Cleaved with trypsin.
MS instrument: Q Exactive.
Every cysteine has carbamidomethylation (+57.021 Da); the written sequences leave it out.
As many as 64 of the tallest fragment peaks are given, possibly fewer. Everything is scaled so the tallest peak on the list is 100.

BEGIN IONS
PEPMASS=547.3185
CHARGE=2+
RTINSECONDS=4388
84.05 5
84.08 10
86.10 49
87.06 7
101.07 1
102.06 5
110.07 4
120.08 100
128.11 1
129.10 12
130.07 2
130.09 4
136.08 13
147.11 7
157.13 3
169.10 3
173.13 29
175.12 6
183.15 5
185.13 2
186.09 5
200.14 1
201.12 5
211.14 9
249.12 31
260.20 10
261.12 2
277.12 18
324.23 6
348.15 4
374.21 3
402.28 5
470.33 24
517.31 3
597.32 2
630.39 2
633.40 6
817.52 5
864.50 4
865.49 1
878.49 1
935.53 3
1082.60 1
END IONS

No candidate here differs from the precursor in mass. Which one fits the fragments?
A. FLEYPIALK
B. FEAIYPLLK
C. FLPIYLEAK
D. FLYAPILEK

FEAIYPLLK, candidate B. Matching the b and y ions to the spectrum gives 2 for A, 7 for B, 1 for C and 1 for D.

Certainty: 99%
Fragment ions:
120.08  imm(F)
86.10  imm(L/I)
249.12  a2
470.33  y4
277.12  b2
136.08  imm(Y)
129.10  y1-H2O
84.08  imm(K-NH3)
260.20  y2
211.14  int PL
147.11  y1
633.40  y5
324.23  int PLL
84.05  imm(E-H2O)
817.52  y7
102.06  imm(E)
183.15  int PL-CO
130.09  y1-NH3
348.15  b3
157.13  int AI-CO
374.21  int IYP
261.12  int YP
185.13  int AI
Apparently also in the isolation window: SLNNQFASFIDKVR, charge 3, m/z 546.96; its peaks: y1 175.12, b2 201.12, y3 402.28, y4 517.31, y5 630.39, y7 864.50, y8 935.53, y9 1082.60